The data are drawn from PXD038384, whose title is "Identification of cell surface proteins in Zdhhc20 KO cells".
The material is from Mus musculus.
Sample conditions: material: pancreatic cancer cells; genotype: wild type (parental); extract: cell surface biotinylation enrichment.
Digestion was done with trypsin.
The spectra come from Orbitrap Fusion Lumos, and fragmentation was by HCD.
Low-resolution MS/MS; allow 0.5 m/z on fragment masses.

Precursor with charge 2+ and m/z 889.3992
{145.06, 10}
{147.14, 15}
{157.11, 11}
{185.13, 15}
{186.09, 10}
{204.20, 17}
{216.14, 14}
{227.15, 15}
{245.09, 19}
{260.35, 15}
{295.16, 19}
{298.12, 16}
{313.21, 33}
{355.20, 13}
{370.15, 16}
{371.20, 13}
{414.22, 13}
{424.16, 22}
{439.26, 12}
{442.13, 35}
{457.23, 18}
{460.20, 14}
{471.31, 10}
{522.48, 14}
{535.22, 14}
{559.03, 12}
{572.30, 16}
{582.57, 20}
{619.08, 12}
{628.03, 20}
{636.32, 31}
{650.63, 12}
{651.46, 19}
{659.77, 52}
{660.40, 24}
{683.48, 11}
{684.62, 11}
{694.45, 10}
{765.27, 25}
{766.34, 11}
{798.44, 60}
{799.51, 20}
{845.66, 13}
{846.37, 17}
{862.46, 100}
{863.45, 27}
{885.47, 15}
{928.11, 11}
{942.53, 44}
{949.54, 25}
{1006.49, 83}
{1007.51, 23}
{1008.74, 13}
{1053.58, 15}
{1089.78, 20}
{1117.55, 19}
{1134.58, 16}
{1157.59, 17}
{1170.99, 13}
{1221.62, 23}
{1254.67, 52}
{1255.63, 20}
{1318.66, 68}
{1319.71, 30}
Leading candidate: EDAGSPSQGSPETM[+15.9949]QLK
ID confidence: 99%
Modifications: oxidation on M14
Formula: C71H116N20O31S
Calculated mass: 1776.7836 Da
Precursor mass error: +0.1 ppm
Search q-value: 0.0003
From protein: Y+L amino acid transporter 2 (Slc7a6, Q8BGK6)
Residues: 26-42
Precursor neutral mass: 1776.784 Da
Assigned peaks:
147.14  y1+
227.15  b2-H2O+
245.09  b2+
260.35  y2+
298.12  b3-H2O+
355.20  b4-H2O+
442.13  b5-H2O+
460.20  b5+
535.22  y4+
636.32  y5+
659.77  y12++
765.27  y6+
766.34  y6+ 13C
862.46  y7+
863.45  y7+ 13C
949.54  y8+
1006.49  y9+
1007.51  y9+ 13C
1117.55  y10-NH3+
1134.58  y10+
1221.62  y11+
1318.66  y12+
1319.71  y12+ 13C